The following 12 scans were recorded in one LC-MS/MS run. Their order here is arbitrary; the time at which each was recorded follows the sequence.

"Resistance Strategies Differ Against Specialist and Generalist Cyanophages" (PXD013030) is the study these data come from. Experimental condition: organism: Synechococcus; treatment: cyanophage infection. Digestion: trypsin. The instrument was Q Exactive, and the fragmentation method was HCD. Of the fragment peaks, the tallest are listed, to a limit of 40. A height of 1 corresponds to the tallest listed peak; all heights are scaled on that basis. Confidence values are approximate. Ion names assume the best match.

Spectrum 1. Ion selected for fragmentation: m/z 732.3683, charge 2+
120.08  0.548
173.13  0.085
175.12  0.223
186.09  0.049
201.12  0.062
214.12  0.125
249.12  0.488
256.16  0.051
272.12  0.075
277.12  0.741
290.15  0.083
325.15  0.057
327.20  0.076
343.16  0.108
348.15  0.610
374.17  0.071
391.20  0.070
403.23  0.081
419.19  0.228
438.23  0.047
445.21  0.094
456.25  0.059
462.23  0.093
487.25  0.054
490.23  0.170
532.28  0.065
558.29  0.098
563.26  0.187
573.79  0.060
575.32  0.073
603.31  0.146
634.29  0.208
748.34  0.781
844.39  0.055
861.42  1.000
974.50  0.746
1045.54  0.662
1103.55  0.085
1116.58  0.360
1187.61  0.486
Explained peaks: 175.12 = y1 | 290.15 = y2 | 403.23 = y3 | 563.26 = y4 | 634.29 = y5 | 748.34 = y6 | 861.42 = y7 | 974.50 = y8 | 1045.54 = y9 | 1116.58 = y10 | 1187.61 = y11 | 277.12 = b2 | 348.15 = b3 | 419.19 = b4 | 490.23 = b5 | 603.31 = b6 | 844.39 = y7-NH3 | 249.12 = a2 | 391.20 = a4 | 462.23 = a5 | 575.32 = a6 | 214.12 = internal-AAA | 256.16 = internal-AAL | 272.12 = internal-EAA | 327.20 = internal-AAAL | 343.16 = internal-EAAA | 120.08 = imm(F)
ID: FEAAALLNAC[Carbamidomethyl]LDR (99%)
Eluted at 194.6 min

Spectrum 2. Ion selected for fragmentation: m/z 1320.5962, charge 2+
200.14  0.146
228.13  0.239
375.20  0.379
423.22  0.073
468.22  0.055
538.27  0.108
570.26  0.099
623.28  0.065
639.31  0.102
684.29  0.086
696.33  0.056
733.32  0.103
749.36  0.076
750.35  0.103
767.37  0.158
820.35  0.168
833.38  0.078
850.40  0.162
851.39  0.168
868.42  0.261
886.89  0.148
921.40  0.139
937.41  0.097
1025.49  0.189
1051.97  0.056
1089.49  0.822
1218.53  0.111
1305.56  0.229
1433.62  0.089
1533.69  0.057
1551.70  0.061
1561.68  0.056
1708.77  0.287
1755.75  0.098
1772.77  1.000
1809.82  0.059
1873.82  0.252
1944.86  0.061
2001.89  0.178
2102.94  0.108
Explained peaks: 423.22 = y3 | 570.26 = y4 | 733.32 = y5 | 820.35 = y6 | 921.40 = y7 | 1089.49 = y9 | 1218.53 = y10 | 1305.56 = y11 | 1433.62 = y12 | 1561.68 = y13 | 1772.77 = y15 | 886.89 = y15(2+) | 1873.82 = y16 | 937.41 = y16(2+) | 1944.86 = y17 | 2001.89 = y18 | 2102.94 = y19 | 1051.97 = y19(2+) | 228.13 = b2 | 375.20 = b3 | 538.27 = b4 | 639.31 = b5 | 696.33 = b6 | 767.37 = b7 | 868.42 = b8 | 1551.70 = b14 | 1025.49 = y9-CH4SO | 1708.77 = y15-CH4SO | 1755.75 = y15-NH3 | 1809.82 = y16-CH4SO | 749.36 = b7-H2O | 750.35 = b7-NH3 | 850.40 = b8-H2O | 851.39 = b8-NH3 | 1533.69 = b14-H2O | 200.14 = a2 | 468.22 = internal-PNQQ | 684.29 = internal-PNQQSE
ID: NIFYTGATPNQQSEPATSYM[Oxidation]FEK (99%)
Eluted at 170.1 min

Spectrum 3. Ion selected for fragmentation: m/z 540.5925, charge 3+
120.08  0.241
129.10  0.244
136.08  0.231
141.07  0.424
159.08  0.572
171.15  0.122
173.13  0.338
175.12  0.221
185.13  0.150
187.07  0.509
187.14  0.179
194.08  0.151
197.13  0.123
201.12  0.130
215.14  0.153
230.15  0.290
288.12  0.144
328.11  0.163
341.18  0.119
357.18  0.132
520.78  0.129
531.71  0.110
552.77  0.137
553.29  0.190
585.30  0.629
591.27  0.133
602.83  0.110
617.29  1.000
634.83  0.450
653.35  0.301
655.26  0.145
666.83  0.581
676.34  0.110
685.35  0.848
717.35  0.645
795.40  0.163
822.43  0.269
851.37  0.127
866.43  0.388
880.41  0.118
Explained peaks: 175.12 = y1 | 655.26 = y4 | 552.77 = y8(2+) | 617.29 = y9(2+) | 666.83 = y10(2+) | 717.35 = y11(2+) | 187.07 = b2 | 288.12 = b3 | 866.43 = b8 | 591.27 = y4-CH4SO | 520.78 = y8-CH4SO(2+) | 585.30 = y9-CH4SO(2+) | 634.83 = y10-CH4SO(2+) | 685.35 = y11-CH4SO(2+) | 159.08 = a2
ID: GETVERPPVWM[Oxidation]M[Oxidation]R (98%)
Eluted at 114.3 min

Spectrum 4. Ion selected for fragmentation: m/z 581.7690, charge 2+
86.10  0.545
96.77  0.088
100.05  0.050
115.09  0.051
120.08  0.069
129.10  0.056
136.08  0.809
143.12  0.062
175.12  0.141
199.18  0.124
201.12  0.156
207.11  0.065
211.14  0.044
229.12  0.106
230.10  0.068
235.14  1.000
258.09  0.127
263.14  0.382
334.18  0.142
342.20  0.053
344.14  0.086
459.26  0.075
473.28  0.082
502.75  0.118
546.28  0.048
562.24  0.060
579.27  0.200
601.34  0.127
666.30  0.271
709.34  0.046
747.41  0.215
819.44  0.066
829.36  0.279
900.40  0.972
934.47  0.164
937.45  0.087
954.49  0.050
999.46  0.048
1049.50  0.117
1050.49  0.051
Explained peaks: 175.12 = y1 | 579.27 = y4 | 666.30 = y5 | 829.36 = y6 | 900.40 = y7 | 263.14 = b2 | 334.18 = b3 | 562.24 = y4-NH3 | 235.14 = a2 | 230.10 = internal-PC[Carbamidomethyl]-CO | 258.09 = internal-PC[Carbamidomethyl] | 120.08 = imm(F) | 136.08 = imm(Y)
ID: YVAYSPC[Carbamidomethyl]FR (99%)
Eluted at 130.3 min

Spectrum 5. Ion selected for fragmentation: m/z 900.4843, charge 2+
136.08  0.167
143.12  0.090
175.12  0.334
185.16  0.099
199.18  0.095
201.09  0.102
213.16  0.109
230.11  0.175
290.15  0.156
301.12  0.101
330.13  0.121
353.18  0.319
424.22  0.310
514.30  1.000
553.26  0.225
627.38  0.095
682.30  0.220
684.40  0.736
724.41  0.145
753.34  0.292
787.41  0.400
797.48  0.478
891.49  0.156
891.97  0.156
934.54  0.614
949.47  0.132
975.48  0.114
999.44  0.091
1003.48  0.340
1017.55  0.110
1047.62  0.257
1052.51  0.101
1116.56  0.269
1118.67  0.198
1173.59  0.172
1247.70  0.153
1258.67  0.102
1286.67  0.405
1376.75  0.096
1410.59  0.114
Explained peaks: 175.12 = y1 | 514.30 = y4 | 627.38 = y5 | 684.40 = y6 | 797.48 = y7 | 934.54 = y8 | 1047.62 = y9 | 1118.67 = y10 | 1247.70 = y11 | 1376.75 = y12 | 353.18 = b3 | 424.22 = b4 | 553.26 = b5 | 682.30 = b6 | 753.34 = b7 | 1003.48 = b9 | 1116.56 = b10 | 1173.59 = b11 | 1286.67 = b12 | 975.48 = a9 | 1258.67 = a12 | 891.49 = parent-H2O(2+) | 891.97 = parent-NH3(2+) | 201.09 = internal-AE | 330.13 = internal-AEE
ID: [Gln->pyro-Glu]-QQIAEEALHLGIPIER (99%)
Eluted at 218.3 min

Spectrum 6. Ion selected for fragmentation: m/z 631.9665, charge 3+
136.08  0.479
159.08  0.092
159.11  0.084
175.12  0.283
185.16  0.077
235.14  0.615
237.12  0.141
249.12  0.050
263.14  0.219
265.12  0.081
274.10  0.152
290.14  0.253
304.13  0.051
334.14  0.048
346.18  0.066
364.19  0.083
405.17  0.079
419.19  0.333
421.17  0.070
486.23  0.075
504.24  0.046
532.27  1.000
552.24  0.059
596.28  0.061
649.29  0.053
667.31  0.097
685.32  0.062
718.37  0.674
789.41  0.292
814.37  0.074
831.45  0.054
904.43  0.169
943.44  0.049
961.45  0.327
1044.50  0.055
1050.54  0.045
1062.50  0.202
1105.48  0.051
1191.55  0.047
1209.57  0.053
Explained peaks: 175.12 = y1 | 290.14 = y2 | 419.19 = y3 | 532.27 = y4 | 718.37 = y6 | 789.41 = y7 | 904.43 = y8 | 961.45 = y9 | 1062.50 = y10 | 1209.57 = y11 | 263.14 = b2 | 364.19 = b3 | 685.32 = b6 | 1105.48 = b10 | 943.44 = y9-H2O | 1044.50 = y10-H2O | 1191.55 = y11-H2O | 346.18 = b3-H2O | 667.31 = b6-H2O | 814.37 = b7-H2O | 235.14 = a2 | 159.08 = internal-SA | 237.12 = internal-TY-CO | 249.12 = internal-FT | 265.12 = internal-TY | 274.10 = internal-TGD | 421.17 = internal-FTGD | 136.08 = imm(Y)
ID: YVTYSAFTGDASVLEDR (99%)
Eluted at 185.1 min

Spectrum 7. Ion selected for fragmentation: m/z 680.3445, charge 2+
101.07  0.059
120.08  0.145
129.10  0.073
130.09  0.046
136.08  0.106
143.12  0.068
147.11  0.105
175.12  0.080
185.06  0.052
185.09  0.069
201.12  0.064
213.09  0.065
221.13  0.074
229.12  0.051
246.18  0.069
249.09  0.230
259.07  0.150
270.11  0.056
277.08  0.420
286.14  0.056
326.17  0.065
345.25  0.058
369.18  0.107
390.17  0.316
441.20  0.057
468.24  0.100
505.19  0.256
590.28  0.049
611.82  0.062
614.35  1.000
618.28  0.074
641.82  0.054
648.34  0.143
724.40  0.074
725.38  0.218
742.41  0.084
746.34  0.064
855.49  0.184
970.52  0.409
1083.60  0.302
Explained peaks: 147.11 = y1 | 246.18 = y2 | 345.25 = y3 | 614.35 = y6 | 742.41 = y7 | 855.49 = y8 | 970.52 = y9 | 1083.60 = y10 | 277.08 = b2 | 390.17 = b3 | 505.19 = b4 | 618.28 = b5 | 746.34 = b6 | 129.10 = y1-H2O | 130.09 = y1-NH3 | 724.40 = y7-H2O | 725.38 = y7-NH3 | 213.09 = b2-CH4SO | 259.07 = b2-H2O | 326.17 = b3-CH4SO | 441.20 = b4-CH4SO | 249.09 = a2 | 590.28 = a5 | 648.34 = parent-CH4SO(2+) | 201.12 = internal-LD-CO | 229.12 = internal-LD | 270.11 = internal-PGD | 369.18 = internal-PGDV | 468.24 = internal-PGDVV | 101.07 = imm(Q)
ID: M[Oxidation]ELDLQPGDVVK (99%)
Eluted at 146.2 min

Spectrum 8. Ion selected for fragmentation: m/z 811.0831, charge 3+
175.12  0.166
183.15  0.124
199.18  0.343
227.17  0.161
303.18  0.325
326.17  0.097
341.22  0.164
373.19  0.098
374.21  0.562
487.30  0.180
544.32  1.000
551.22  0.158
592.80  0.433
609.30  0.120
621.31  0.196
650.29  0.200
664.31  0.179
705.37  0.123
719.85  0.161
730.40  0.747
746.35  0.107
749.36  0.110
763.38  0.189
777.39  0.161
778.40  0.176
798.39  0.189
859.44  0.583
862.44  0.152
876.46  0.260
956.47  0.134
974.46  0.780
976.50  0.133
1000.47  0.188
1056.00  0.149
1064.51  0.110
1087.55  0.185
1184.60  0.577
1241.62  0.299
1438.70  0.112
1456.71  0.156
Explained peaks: 175.12 = y1 | 303.18 = y3 | 374.21 = y4 | 487.30 = y5 | 544.32 = y6 | 730.40 = y7 | 859.44 = y8 | 974.46 = y9 | 1087.55 = y10 | 1184.60 = y11 | 592.80 = y11(2+) | 1241.62 = y12 | 621.31 = y12(2+) | 1456.71 = y15 | 778.40 = y16(2+) | 227.17 = b2 | 341.22 = b3 | 664.31 = b5 | 777.39 = b6 | 876.46 = b7 | 1438.70 = y15-H2O | 719.85 = y15-H2O(2+) | 199.18 = a2 | 326.17 = internal-PLD | 373.19 = internal-C[Carbamidomethyl]LV | 551.22 = internal-INYC[Carbamidomethyl]
ID: LINYC[Carbamidomethyl]LVVGGTGPLDEWGIAGAR (99%)
Eluted at 228.0 min

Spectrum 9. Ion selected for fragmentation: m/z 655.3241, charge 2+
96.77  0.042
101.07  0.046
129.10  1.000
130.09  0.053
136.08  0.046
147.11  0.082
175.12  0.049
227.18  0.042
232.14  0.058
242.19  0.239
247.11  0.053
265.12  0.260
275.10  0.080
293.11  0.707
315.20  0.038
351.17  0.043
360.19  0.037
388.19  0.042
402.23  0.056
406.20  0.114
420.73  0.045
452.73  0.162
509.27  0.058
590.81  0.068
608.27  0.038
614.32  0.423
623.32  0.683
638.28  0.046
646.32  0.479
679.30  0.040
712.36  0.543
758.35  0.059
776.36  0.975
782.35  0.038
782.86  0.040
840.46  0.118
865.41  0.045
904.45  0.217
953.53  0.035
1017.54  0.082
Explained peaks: 147.11 = y1 | 351.17 = y3 | 608.27 = y5 | 679.30 = y6 | 776.36 = y7 | 904.45 = y8 | 452.73 = y8(2+) | 1017.54 = y9 | 509.27 = y9(2+) | 590.81 = y10(2+) | 293.11 = b2 | 406.20 = b3 | 129.10 = y1-H2O | 130.09 = y1-NH3 | 712.36 = y7-CH4SO | 758.35 = y7-H2O | 840.46 = y8-CH4SO | 420.73 = y8-CH4SO(2+) | 953.53 = y9-CH4SO | 275.10 = b2-H2O | 388.19 = b3-H2O | 614.32 = b5-NH3 | 265.12 = a2 | 623.32 = parent-CH4SO(2+) | 646.32 = parent-H2O(2+) | 242.19 = internal-IK | 101.07 = imm(Q) | 136.08 = imm(Y)
ID: EYIKPAEQGM[Oxidation]K (99%)
Eluted at 59.5 min

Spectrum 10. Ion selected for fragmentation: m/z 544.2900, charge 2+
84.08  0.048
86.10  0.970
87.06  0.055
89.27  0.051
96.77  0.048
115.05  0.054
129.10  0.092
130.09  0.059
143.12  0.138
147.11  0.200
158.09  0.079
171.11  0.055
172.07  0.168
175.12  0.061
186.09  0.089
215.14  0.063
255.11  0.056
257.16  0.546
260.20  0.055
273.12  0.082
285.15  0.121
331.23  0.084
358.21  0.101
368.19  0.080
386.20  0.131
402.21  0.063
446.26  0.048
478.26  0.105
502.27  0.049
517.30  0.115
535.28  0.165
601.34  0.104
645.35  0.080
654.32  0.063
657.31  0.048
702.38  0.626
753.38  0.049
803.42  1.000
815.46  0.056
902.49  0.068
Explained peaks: 147.11 = y1 | 260.20 = y2 | 331.23 = y3 | 446.26 = y4 | 517.30 = y5 | 645.35 = y6 | 702.38 = y7 | 803.42 = y8 | 402.21 = y8(2+) | 115.05 = b2 | 172.07 = b3 | 285.15 = b4 | 386.20 = b5 | 129.10 = y1-H2O | 130.09 = y1-NH3 | 478.26 = y10-H2O(2+) | 368.19 = b5-H2O | 87.06 = a2 | 257.16 = a4 | 358.21 = a5 | 535.28 = parent-H2O(2+) | 143.12 = internal-GL-CO | 158.09 = internal-GQ-CO | 171.11 = internal-GL | 186.09 = internal-GQ | 215.14 = internal-LT | 84.08 = imm(K-NH3) | 86.10 = imm(L/I)
ID: GGGLTGQADAIK (99%)
Eluted at 90.3 min

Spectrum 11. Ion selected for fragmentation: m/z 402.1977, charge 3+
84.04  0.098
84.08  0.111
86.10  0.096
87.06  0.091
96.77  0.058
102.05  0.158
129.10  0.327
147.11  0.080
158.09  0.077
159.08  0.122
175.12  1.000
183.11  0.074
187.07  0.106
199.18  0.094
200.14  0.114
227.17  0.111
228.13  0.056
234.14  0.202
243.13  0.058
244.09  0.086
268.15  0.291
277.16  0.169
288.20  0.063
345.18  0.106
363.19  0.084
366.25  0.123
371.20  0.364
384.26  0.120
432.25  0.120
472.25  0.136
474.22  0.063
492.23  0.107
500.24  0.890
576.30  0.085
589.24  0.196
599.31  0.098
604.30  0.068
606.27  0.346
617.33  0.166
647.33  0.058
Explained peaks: 147.11 = y1 | 234.14 = y2 | 363.19 = y3 | 492.23 = y4 | 606.27 = y5 | 371.20 = b3 | 500.24 = b4 | 599.31 = b5 | 129.10 = y1-H2O | 345.18 = y3-H2O | 474.22 = y4-H2O | 589.24 = y5-NH3 | 472.25 = a4 | 84.04 = imm(E-H2O) | 84.08 = imm(K-NH3) | 87.06 = imm(N) | 102.05 = imm(E)
ID: RVDEVNEESK (99%)
Eluted at 50.6 min

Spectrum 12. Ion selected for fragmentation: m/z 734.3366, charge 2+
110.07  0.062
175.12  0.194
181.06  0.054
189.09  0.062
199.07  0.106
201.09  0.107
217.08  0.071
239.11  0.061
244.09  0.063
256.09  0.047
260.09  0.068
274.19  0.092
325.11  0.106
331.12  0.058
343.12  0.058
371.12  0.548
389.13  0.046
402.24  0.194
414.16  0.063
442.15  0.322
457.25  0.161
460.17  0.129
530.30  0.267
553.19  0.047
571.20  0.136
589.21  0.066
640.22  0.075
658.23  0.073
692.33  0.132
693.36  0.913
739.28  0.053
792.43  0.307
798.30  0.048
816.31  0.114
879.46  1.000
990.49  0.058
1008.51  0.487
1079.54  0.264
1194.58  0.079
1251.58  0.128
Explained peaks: 175.12 = y1 | 274.19 = y2 | 402.24 = y3 | 530.30 = y4 | 693.36 = y5 | 792.43 = y6 | 879.46 = y7 | 1008.51 = y8 | 1079.54 = y9 | 1194.58 = y10 | 1251.58 = y11 | 217.08 = b2 | 389.13 = b4 | 460.17 = b5 | 589.21 = b6 | 990.49 = y8-H2O | 199.07 = b2-H2O | 256.09 = b3-H2O | 371.12 = b4-H2O | 442.15 = b5-H2O | 571.20 = b6-H2O | 658.23 = b7-H2O | 189.09 = a2 | 201.09 = internal-AE | 244.09 = internal-GDA | 260.09 = internal-SGD | 331.12 = internal-SGDA
ID: ESGDAESVYQQVR (99%)
Eluted at 113.7 min